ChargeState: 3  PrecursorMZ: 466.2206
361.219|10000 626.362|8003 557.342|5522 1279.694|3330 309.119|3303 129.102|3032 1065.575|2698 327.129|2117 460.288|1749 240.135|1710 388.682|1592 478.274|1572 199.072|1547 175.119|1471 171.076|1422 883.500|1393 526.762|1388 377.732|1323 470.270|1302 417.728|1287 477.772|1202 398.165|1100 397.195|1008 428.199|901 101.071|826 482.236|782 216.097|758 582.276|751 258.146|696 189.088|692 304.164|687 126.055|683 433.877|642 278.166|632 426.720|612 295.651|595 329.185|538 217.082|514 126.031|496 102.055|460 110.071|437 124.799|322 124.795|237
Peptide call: ESQAEKS[+79.9663]PVSVR
Assignment confidence: 99%
Modified residues: phosphorylation on S7 | Formula: C54H94N17O24P | Calculated mass: 1395.6395 Da | Precursor mass error: +0.3 ppm | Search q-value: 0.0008 | Observed mass: 1395.640 Da | Residues the ladder does not order: E1-S2, A4-E5, K6-S7, S10-V11
What each peak is: immonium Q = 101.071; a1 = 102.055; y1 = 175.119; a2 = 189.088; b2-H2O = 199.072; int(SQ) = 216.097; b2 = 217.082; int(EK-H2O) = 240.135; int(EK) = 258.146; b3-H2O = 327.129; int(AEK) = 329.185; y3 = 361.219; y7-H3PO4++ = 377.732; b4-H2O = 398.165; y7++ = 426.720; y4 = 460.288; y9-H3PO4++ = 477.772; y8-H2O++ = 482.236; y9++ = 526.762; y5 = 557.342; y10-NH3++ = 582.276; y6-H3PO4 = 626.362; y8-H3PO4 = 883.500

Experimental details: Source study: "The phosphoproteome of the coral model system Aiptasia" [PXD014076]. This sample is of Exaiptasia diaphana origin. The sample: material: whole anemones; extract: TiO2 phosphopeptide enrichment after high pH fractionation. Proteins were subjected to digestion with trypsin. Note that fragments of known charge are reported as if singly charged.